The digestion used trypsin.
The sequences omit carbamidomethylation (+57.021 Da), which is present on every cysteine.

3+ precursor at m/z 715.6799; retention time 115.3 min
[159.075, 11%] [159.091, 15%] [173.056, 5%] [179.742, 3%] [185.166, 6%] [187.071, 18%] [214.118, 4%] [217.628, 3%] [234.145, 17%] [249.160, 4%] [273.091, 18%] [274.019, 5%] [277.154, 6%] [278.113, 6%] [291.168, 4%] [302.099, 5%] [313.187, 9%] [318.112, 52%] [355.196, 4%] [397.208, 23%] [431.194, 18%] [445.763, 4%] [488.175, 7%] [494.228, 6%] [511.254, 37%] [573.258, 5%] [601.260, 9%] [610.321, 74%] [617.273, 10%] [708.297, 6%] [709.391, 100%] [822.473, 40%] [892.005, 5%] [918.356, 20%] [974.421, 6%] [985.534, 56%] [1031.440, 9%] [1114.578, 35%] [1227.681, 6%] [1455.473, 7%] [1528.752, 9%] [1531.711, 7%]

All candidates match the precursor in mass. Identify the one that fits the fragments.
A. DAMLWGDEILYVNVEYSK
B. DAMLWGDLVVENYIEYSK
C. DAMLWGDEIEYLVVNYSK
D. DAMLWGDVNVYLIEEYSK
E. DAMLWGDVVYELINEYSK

Option: C; peptide: DAMLWGDEIEYLVVNYSK. Tally of matched b and y ions: 11 for A, 7 for B, 16 for C, 7 for D and 7 for E.

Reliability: 99%
Marked peaks: a2 = 159.08 | imm(W) = 159.09 | GD internal = 173.06 | b2 = 187.07 | VN internal = 214.12 | y2 = 234.15 | YL-CO internal = 249.16 | YL internal = 277.15 | NY internal = 278.11 | GDE internal = 302.10 | VVN internal = 313.19 | b3 = 318.11 | y6++ = 355.20 | y3 = 397.21 | b4 = 431.19 | WGDE internal = 488.18 | y4-NH3 = 494.23 | y4 = 511.25 | y5 = 610.32 | b5 = 617.27 | y6 = 709.39 | y7 = 822.47 | b8 = 918.36 | y8 = 985.53 | b9 = 1031.44 | y9 = 1114.58 | y13 = 1528.75